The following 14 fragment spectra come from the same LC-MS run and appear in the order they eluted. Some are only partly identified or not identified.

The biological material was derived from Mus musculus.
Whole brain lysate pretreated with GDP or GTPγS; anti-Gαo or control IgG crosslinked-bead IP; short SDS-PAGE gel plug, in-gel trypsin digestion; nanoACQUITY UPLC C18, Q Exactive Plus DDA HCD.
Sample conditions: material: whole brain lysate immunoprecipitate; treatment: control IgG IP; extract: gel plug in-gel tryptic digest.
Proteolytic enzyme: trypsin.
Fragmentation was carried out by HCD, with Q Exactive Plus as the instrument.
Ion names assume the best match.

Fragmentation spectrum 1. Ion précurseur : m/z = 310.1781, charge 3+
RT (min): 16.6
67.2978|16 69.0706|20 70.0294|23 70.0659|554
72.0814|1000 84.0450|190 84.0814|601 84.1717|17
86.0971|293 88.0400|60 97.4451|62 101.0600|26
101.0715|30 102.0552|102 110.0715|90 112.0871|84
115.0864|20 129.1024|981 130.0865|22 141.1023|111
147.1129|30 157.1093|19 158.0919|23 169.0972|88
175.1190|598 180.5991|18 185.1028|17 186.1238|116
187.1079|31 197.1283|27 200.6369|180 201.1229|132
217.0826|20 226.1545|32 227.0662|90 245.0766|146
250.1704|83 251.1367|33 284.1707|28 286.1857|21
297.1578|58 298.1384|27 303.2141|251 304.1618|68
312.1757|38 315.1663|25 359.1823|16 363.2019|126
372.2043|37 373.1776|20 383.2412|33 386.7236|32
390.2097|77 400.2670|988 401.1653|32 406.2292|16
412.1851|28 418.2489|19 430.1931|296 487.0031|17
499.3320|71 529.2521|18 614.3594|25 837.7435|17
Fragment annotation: y1 +R 175.12 | y2 +K 303.21 | y3 +P 400.27 | y3^2 200.64 | y4 +V 499.33 | y4^2 250.17 | y5 +D 614.36 | y6^2 +E 372.20 | b2 +GK 186.12 | b3 +E 315.17 | b4 +D 430.19 | y1-H2O 157.11 | y1-NH3 158.09 | y2-NH3 286.19 | y3-NH3 383.24 | y6-H2O^2 363.20 | b2-NH3 169.10 | b3-H2O 297.16 | b3-NH3 298.14 | b4-H2O 412.19 | internal-VP 197.13 | internal-ED-CO 217.08 | internal-PK 226.15 | internal-ED-H2O 227.07 | internal-ED 245.08 | Imm-P 70.07 | Imm-V 72.08 | Imm-E-H2O 84.05 | Imm-K-NH3 84.08 | Imm-D 88.04 | Imm-E 102.06 | Imm-R-NH3 112.09
Interpretation: GKEDVPKR (0.99)

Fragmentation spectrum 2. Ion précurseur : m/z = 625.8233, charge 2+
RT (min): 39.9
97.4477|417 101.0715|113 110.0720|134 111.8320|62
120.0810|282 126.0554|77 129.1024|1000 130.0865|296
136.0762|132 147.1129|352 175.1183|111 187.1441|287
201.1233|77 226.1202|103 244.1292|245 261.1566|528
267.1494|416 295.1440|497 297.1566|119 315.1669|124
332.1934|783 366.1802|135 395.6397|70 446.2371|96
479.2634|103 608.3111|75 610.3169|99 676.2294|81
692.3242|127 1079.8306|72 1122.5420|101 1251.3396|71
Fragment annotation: y1 +K 147.11 | y3 +GQ 332.19 | y4 +N 446.24 | y10 1122.54 | b6 692.32 | y1-H2O 129.10 | y1-NH3 130.09 | y3-NH3 315.17 | Imm-Q 101.07 | Imm-Y 136.08
Interpretation: KGDEYVINGQK (0.90)

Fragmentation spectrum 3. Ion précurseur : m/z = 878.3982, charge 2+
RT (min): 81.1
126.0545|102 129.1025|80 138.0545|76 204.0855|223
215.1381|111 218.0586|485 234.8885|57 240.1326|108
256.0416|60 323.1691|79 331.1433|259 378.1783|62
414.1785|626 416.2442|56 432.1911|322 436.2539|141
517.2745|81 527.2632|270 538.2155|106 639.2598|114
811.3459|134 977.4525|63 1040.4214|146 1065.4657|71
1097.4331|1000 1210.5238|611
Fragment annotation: no assignments
Interpretation: unassigned

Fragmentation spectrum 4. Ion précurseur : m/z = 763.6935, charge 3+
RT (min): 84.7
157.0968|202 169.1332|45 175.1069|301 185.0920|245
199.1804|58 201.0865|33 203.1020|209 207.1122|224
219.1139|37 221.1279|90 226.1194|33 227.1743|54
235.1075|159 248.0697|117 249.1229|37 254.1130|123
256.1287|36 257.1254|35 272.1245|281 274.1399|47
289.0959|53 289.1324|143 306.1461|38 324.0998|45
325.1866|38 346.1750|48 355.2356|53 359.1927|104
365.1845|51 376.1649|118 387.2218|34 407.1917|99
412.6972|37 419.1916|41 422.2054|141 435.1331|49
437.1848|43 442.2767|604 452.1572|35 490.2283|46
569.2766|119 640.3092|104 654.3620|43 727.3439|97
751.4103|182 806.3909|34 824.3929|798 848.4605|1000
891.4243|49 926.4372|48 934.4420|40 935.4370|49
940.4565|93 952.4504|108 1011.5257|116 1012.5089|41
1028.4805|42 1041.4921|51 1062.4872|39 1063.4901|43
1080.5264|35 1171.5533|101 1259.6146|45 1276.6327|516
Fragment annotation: no assignments
Interpretation: none found
Some peaks fit a peptide that may have been co-isolated: LLQC[Carbamidomethyl]YPPPDPAVR (2+, m/z 763.39): b2 227.17 | b3 355.24 | y4 442.28 | y7 751.41 | y8 848.46 | y9 1011.53 | y10 1171.55

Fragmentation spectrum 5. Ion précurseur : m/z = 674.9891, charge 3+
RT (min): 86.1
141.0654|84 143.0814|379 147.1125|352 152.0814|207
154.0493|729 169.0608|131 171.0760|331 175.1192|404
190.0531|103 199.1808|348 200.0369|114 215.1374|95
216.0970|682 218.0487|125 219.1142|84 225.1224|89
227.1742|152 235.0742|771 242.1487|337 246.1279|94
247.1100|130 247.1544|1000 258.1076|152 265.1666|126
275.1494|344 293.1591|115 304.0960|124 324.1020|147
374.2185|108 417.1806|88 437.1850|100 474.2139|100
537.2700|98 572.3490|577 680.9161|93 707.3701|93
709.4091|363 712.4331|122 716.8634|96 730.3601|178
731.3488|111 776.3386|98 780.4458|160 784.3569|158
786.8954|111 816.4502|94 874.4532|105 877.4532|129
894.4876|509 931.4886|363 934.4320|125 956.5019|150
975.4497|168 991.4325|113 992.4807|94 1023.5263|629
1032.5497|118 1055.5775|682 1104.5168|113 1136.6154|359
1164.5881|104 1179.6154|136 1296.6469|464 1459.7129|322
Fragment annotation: no assignments
Interpretation: no peptide assigned

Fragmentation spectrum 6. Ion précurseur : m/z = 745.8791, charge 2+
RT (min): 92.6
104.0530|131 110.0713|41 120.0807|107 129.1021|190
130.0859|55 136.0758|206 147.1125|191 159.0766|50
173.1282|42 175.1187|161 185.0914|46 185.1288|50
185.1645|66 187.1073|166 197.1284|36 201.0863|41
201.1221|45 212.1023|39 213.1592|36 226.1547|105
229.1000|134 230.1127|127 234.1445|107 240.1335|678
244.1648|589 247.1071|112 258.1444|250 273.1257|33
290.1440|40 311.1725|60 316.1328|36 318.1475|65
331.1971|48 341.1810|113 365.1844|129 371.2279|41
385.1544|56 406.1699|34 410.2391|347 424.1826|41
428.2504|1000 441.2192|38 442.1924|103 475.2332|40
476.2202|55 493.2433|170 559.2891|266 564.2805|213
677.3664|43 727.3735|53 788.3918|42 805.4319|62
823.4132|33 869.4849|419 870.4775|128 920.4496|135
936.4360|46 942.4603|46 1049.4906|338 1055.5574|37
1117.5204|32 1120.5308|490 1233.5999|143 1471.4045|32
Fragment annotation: y1 +K 147.11 | y2 +S 234.14 | y3 +M 365.18 | y4 +Q 493.24 | y5 +A 564.28 | y6 +L 677.37 | y8 +DQ 920.45 | y9 +E 1049.49 | y10 +A 1120.53 | b2 +GT 159.08 | b3 +V 258.14 | b4 +L 371.23 | y1-H2O 129.10 | y1-NH3 130.09 | y4-H2O 475.23 | y4-NH3 476.22 | y7-NH3 788.39 | b3-H2O 240.13 | Imm-M 104.05
Interpretation: GTVLAEDQLAQMSK (0.99)

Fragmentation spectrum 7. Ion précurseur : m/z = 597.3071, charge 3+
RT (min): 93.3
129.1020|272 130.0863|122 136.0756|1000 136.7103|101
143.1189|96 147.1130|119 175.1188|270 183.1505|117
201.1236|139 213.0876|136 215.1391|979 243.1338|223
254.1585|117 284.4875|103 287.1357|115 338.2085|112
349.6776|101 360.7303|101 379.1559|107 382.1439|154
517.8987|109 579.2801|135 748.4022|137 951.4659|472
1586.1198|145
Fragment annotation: no assignments
Interpretation: no reliable match

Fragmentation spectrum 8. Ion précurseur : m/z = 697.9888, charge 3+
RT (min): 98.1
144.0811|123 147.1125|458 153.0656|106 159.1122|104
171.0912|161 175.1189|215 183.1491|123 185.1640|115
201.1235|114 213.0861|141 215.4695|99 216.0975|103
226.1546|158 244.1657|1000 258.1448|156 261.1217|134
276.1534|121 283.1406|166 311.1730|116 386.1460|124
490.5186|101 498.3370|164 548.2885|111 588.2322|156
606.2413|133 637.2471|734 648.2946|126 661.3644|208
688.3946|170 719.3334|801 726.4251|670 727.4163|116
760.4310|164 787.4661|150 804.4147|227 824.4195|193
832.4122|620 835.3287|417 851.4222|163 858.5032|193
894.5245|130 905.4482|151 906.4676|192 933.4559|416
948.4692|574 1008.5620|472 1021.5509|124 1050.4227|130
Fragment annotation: no assignments
Interpretation: no confident match

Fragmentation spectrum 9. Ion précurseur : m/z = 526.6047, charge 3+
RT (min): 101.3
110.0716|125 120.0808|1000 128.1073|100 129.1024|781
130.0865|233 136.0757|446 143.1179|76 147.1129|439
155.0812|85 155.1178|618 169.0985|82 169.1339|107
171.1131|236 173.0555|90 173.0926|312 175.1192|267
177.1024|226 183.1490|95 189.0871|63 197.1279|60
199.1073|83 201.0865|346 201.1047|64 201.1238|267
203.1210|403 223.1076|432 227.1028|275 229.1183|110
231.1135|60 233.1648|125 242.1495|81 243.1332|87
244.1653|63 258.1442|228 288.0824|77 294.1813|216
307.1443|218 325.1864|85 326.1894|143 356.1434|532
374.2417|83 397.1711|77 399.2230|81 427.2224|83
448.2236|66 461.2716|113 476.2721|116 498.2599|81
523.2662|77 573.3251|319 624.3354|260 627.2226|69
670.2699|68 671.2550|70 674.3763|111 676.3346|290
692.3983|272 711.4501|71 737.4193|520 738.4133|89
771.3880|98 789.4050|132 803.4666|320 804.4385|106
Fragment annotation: y1 +K 147.11 | y4 +SIE 476.27 | y5 +P 573.33 | y6 +T 674.38 | b4 448.22 | b6 +LD 676.33 | b7 +L 789.41 | y1-H2O 129.10 | y1-NH3 130.09 | y2-H2O 258.14 | y7-H2O 771.39 | a2 177.10 | internal-TPSI 399.22 | internal-LDTP 427.22 | Imm-F 120.08
Interpretation: GFKDLDLDTPSIEK (0.95)

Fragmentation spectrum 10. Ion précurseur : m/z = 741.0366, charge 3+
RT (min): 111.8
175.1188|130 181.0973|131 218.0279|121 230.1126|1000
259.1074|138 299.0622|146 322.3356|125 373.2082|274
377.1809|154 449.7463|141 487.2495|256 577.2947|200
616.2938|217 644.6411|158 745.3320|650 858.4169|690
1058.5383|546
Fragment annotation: no assignments
Interpretation: unknown

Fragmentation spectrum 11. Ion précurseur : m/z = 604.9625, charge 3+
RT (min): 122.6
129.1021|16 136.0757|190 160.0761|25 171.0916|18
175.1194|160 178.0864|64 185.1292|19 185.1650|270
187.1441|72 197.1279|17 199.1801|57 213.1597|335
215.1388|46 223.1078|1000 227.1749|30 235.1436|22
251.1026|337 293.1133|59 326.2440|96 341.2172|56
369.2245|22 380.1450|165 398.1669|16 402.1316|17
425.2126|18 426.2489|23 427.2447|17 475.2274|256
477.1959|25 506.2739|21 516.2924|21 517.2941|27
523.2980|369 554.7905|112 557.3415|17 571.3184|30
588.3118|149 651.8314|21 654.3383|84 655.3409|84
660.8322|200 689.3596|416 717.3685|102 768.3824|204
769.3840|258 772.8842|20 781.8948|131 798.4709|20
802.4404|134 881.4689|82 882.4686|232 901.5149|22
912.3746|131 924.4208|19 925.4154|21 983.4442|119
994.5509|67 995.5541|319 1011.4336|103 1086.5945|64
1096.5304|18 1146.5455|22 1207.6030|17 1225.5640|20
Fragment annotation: no assignments
Interpretation: not identified
Some peaks fit a peptide that may have been co-isolated: LVLLNMPGPPR (2+, m/z 603.85): y1 175.12 | b2 213.16 | b3 326.24 | y3 369.22 | y4 426.25 | y5 523.30 | y6 654.34 | y7 768.38 | y8 881.47 | y9 994.55

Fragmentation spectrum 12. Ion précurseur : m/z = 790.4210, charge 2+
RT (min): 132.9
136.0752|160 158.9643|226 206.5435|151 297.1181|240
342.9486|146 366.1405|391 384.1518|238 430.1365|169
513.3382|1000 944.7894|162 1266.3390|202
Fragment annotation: y5 513.34 | b3 +[Gln->pyro-Glu]-QGQ 297.12 | b4 +S 384.15 | b4-H2O 366.14
Interpretation: [Gln->pyro-Glu]-QGQSLGDLDGIPVAVK (0.60)

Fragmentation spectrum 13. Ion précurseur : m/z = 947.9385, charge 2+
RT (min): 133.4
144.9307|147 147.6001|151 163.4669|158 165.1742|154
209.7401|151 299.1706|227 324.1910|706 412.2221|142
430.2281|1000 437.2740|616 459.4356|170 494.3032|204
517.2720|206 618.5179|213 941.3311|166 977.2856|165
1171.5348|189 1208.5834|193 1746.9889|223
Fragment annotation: no assignments
Interpretation: unknown

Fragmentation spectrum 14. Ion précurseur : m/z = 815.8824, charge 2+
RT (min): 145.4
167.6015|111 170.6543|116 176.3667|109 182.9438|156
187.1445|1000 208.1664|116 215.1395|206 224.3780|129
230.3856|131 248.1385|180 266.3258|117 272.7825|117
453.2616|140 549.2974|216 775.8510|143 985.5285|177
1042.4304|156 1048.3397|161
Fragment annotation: no assignments
Interpretation: not identified